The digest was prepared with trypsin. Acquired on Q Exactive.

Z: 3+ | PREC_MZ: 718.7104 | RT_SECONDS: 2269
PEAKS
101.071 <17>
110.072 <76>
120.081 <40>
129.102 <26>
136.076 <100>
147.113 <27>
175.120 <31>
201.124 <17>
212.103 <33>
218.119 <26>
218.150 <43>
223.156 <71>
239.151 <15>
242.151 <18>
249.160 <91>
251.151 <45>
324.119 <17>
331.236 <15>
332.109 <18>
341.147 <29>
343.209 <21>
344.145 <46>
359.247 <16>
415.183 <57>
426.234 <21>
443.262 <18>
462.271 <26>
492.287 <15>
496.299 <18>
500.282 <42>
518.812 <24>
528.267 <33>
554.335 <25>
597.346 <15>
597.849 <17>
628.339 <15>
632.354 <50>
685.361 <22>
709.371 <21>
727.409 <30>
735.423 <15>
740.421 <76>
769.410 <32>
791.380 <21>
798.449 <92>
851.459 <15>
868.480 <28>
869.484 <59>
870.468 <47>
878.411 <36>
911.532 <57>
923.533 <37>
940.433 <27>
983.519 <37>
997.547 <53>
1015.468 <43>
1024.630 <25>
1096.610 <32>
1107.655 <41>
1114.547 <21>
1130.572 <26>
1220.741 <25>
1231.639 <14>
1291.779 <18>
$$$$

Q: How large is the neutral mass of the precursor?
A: First m/z − 1.00728, then × 3: 2153.109 Da.

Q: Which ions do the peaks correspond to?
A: y1+ +R = 175.120, y3+ +LA = 359.247, y4+ +H = 496.299, y6+ +PF = 740.421, y7+ +Q = 868.480, y8+ +D = 983.519, y9+ +F = 1130.572, y10+ +T = 1231.639, b2+ +HI = 251.151, b5+ +GLA = 492.287, b8+ +ATA = 735.423, y7-NH3+ = 851.459, y7-NH3++ = 426.234, a2+ = 223.156, int(GLA) = 242.151, int(DQP) = 341.147, immonium Q = 101.071, immonium H = 110.072, immonium F = 120.081

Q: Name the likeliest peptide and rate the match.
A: HIGLAATASTTFDQPFHLAR [near certain]